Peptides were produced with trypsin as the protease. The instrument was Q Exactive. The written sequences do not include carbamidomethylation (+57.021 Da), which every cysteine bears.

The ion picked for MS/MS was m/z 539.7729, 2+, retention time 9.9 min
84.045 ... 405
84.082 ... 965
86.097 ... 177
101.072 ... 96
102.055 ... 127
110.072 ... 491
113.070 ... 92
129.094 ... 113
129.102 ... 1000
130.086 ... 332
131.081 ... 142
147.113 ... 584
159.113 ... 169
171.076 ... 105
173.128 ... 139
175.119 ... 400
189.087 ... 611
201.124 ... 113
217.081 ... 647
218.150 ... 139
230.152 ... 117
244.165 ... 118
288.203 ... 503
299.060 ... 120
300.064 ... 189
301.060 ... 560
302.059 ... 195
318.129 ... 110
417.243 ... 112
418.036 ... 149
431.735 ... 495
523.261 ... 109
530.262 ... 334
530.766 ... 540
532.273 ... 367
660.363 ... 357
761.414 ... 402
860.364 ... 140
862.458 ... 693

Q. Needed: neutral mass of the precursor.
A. Applying (m/z − 1.00728) × 2 yields 1077.531 Da.

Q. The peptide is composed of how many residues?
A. Residues: 9.

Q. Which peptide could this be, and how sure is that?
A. SETTKDEIR
Confidence: 0.99
Also possible: none in contention

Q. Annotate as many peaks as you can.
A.
immonium E-H2O	84.045
immonium K-NH3	84.082
immonium L/I	86.097
immonium E	102.055
y1	175.119
a2	189.087
b2	217.081
y2	288.203
b3	318.129
y3	417.243
y7^2+	431.735
p-H2O^2+	530.766
y4	532.273
y5	660.363
y6	761.414
y7	862.458

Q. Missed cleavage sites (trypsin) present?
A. Missed sites: 1, after K5.